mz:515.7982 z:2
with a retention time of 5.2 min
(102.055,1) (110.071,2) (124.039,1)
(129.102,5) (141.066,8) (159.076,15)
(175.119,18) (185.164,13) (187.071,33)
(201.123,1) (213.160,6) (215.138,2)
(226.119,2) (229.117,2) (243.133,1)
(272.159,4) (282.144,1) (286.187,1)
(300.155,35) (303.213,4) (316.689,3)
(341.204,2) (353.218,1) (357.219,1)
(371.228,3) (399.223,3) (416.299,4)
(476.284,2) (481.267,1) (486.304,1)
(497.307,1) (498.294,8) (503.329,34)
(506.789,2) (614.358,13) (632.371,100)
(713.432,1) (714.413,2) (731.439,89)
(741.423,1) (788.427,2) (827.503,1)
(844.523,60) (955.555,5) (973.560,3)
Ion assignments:
y5	632.371
y6	731.439
y7	844.523
b3	300.155
y4	503.329
b2	187.071
y1	175.119
a2	159.076
y5-H2O	614.358
internal LV-CO	185.164
internal LV	213.160
y8-H2O	955.555
a3	272.159
y3	416.299
y2	303.213
y5²⁺	316.689
a4	371.228
b4	399.223
y8	973.560
internal VE	229.117
y6-NH3	714.413
precursor-H2O²⁺	506.789
internal EL-CO	215.138
internal SL	201.123
y2-NH3	286.187
y7-NH3	827.503
b3-H2O	282.144
y6-H2O	713.432
imm E	102.055
internal EL	243.133
y6-H2O²⁺	357.219
y4-NH3	486.304
Best hit: GELVESLKR (0.99)
Formula: C44H79N13O15
Calculated mass: 1029.5819 Da
Cleavages seen: 8 of 8
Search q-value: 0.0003
Measured neutral mass: 1029.582 Da
Residues the ladder does not order: none

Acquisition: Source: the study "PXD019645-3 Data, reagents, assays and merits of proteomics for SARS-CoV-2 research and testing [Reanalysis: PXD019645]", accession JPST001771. Sample details: material: cells. Enzymatic digestion was performed using trypsin. Instrument = Orbitrap Fusion Lumos.